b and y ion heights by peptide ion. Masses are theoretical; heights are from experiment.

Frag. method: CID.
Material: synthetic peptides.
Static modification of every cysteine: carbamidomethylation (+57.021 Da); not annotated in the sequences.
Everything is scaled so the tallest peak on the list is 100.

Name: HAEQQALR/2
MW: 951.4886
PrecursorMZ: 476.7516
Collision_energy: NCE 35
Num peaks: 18
175.12 9 y1
209.10 53 b2
244.15 1 y4++
288.20 5 y2
308.18 1 y5++
333.15 4 b6++
338.15 6 b3
359.24 9 y3
372.70 1 y6++
408.22 2 y7++
466.20 9 b4
487.30 8 y4
594.26 8 b5
615.36 33 y5
665.30 6 b6
744.40 100 y6
778.38 8 b7
815.44 61 y7

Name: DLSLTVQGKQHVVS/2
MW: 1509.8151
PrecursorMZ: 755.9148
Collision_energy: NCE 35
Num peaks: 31
229.12 1 b2
304.19 1 y3
316.15 3 b3
377.71 1 y7++
429.23 1 b4
441.25 2 y4
491.28 1 y9++
530.28 5 b5
535.80 1 b10++
541.80 1 y10++
569.30 1 y5
598.34 3 y11++
604.33 68 b11++
629.35 3 b6
641.86 6 y12++
653.86 100 b12++
697.40 2 y6
698.40 4 y13++
703.39 60 b13++
754.42 1 y7
757.41 1 b7
814.43 2 b8
882.48 6 y8
942.53 2 b9
981.55 7 y9
1070.58 7 b10
1082.60 7 y10
1195.68 1 y11
1207.64 4 b11
1282.71 1 y12
1306.71 1 b12

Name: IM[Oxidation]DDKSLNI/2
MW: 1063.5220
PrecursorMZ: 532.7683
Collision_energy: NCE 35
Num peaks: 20
246.14 24 y2
261.13 25 b2
310.14 1 b5++
345.20 1 y6++
353.66 1 b6++
359.23 3 y3
376.15 8 b3
410.20 5 b7++
446.26 3 y4
467.22 44 b8++
476.23 44 y8++
491.18 16 b4
574.36 6 y5
619.28 7 b5
689.38 12 y6
706.31 6 b6
804.41 100 y7
819.39 55 b7
933.43 21 b8
951.45 19 y8

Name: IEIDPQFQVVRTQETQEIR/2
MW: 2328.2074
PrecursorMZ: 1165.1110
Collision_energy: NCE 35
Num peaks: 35
356.22 1 b3
417.25 4 y3
471.24 2 b4
545.30 9 y4
568.30 1 b5
580.80 3 y9++
630.34 5 y10++
646.35 100 y5
679.87 6 y11++
696.36 3 b6
743.90 12 y12++
775.39 13 y6
777.92 11 b13++
817.44 23 y13++
843.42 16 b7
903.45 21 y7
929.99 66 y15++
971.48 4 b8
987.51 26 y16++
1004.50 51 y8
1070.55 7 b9
1108.57 3 y18++
1169.62 5 b10
1259.67 3 y10
1325.72 12 b11
1358.74 4 y11
1426.77 10 b12
1486.80 2 y12
1554.83 15 b13
1633.87 1 y13
1683.87 32 b14
1761.92 1 y14
1784.92 3 b15
1858.98 1 y15
1912.98 3 b16

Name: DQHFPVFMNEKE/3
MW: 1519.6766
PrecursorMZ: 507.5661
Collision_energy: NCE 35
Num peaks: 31
148.06 8 y1
191.08 1 b3++
203.10 3 y3++
244.09 2 b2
260.12 1 y4++
276.16 4 y2
313.14 12 b5++
325.64 12 y5++
362.67 48 b6++
381.15 100 b3
399.18 64 y6++
405.20 6 y3
436.21 34 b7++
497.24 7 y8++
519.24 35 y4
528.22 8 b4
558.75 7 b9++
623.27 18 b10++
625.27 6 b5
639.30 8 y10++
650.28 37 y5
687.32 18 b11++
703.33 1 y11++
724.34 35 b6
797.35 49 y6
871.41 14 b7
896.42 1 y7
993.47 1 y8
1002.45 1 b8
1116.49 1 b9
1245.54 1 b10

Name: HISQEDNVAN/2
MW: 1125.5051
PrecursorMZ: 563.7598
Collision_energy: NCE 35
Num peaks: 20
204.10 24 y2
251.15 1 b2
298.15 1 b5++
303.17 5 y3
338.18 1 b3
355.66 1 b6++
412.68 1 b7++
417.21 3 y4
462.21 50 b8++
466.24 4 b4
497.73 100 b9++
532.24 8 y5
595.28 6 b5
661.28 3 y6
710.31 6 b6
789.34 2 y7
824.35 10 b7
876.37 1 y8
923.42 78 b8
994.46 96 b9